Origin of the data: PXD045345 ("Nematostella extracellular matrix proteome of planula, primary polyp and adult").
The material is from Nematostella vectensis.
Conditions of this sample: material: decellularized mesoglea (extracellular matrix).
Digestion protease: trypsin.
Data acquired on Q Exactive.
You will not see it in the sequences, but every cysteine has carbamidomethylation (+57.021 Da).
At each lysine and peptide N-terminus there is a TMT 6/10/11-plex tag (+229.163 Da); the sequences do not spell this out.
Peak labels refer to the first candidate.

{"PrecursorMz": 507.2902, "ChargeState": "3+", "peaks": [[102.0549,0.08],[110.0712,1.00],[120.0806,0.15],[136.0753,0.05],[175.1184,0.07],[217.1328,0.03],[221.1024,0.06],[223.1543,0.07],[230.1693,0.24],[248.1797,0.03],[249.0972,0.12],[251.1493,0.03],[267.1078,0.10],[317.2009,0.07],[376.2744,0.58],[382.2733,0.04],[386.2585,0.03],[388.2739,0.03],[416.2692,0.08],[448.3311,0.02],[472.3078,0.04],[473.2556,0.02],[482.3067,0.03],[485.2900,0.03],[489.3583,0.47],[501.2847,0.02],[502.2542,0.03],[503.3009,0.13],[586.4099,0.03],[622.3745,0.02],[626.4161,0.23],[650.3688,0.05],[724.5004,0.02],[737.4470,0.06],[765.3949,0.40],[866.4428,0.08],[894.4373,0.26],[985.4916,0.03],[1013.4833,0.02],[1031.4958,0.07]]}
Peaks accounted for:
y1 +K	376.2744
y2 +I	489.3583
y3 +H	626.4161
b1 +S	317.2009
b2 +V	416.2692
b3 +S	503.3009
b4 +F	650.3688
b5 +D	765.3949
b6 +E	894.4373
b7 +H	1031.4958
y4-H2O	737.4470
b3-H2O	485.2900
b7-H2O	1013.4833
a2	388.2739
a4	622.3745
a6	866.4428
precursor-H2O+++	501.2847
int. HI-CO	223.1543
int. EH-H2O	249.0972
int. HI	251.1493
int. EH	267.1078
E immonium	102.0549
H immonium	110.0712
F immonium	120.0806
whole tag	230.1693
Interpretation: SVSFDEHIK, 0.99
Modifications: only the fixed ones; Theoretical neutral mass: 1518.8448 Da; Matched intensity: 89%; Bond coverage: 8 of 8; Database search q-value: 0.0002; Order not fixed by the main ion series: none